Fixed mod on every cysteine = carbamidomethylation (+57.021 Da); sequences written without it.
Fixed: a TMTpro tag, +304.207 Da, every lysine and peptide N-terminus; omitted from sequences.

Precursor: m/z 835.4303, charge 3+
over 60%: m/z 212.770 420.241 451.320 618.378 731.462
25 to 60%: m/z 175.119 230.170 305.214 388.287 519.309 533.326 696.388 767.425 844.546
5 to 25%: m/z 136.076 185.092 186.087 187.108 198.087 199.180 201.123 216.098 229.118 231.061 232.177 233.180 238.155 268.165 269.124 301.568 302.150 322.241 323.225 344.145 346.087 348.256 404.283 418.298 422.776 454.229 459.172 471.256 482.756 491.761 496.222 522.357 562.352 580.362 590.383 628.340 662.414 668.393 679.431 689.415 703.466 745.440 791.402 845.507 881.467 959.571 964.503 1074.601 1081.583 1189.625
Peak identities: 618.378 [b3]; 451.320 [y1]; 420.241 [b1]; 731.462 [b4]; 519.309 [b2]; 305.214 [intact tag]; 844.546 [b5]; 580.362 [y2]; 679.431 [y3]; 1189.625 [b8]; 346.087 [internal DDD]; 459.172 [internal IDDD]; 201.123 [internal ID-CO]; 229.118 [internal ID]; 703.466 [a4]; 959.571 [b6]; 231.061 [internal DD]; 344.145 [internal IDD]; 590.383 [a3]; 1074.601 [b7]; 562.352 [y2-H2O]
Suggested sequence: DVVLIDDDVECTM(+15.99)VEK - 99%
Chemical formula: C94[13C]14H180N20[15N]4O38S2
Measured neutral mass: 2503.269 Da
Residues the ladder does not order: V9-M13

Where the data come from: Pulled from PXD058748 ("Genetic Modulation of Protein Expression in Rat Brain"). Material from Rattus norvegicus was analysed. Sample conditions: material: whole brain. Protease used: trypsin. Spectra from Orbitrap Fusion, fragmentation method HCD.